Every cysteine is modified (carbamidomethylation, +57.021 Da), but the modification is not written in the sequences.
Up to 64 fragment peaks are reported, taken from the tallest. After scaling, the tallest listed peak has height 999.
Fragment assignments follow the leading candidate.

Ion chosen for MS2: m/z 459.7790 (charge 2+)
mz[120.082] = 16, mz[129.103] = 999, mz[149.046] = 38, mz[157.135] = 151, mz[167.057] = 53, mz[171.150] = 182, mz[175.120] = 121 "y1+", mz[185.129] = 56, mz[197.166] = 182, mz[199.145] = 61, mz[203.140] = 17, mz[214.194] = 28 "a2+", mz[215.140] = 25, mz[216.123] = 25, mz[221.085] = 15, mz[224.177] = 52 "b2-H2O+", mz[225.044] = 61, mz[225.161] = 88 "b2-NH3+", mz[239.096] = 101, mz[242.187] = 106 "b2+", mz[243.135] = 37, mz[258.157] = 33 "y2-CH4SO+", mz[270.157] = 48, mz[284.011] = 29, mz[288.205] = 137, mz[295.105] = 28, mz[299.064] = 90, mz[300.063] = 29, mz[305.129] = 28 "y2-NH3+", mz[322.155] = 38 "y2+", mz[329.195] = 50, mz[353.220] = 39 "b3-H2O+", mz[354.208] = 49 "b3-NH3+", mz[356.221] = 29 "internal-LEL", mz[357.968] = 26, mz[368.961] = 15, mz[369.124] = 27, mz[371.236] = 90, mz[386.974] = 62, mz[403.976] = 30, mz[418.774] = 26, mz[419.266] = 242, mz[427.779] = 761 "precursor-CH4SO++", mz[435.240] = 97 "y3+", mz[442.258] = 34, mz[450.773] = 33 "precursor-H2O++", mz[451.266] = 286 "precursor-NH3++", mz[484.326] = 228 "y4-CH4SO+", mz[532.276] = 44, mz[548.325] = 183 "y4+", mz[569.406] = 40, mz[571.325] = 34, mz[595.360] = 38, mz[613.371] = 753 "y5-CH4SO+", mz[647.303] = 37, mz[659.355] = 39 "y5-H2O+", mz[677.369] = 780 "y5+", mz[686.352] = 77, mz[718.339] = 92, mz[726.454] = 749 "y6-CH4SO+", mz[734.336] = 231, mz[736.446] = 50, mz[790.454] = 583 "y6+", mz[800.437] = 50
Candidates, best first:
  KLELIM[Oxidation]R (99%)
Elemental formula: C40H75N11O11S; Calculated monoisotopic mass: 917.5368 Da; Precursor error: +7.2 ppm; Explained intensity: 58%; From protein: Cytochrome P450 4F12 (CYP4F12, Q9HCS2); Residues: 501-507; Order not shown by the fragments: none

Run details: The biological source of the sample is Homo sapiens. Digestion protease: trypsin. The method of fragmentation was HCD.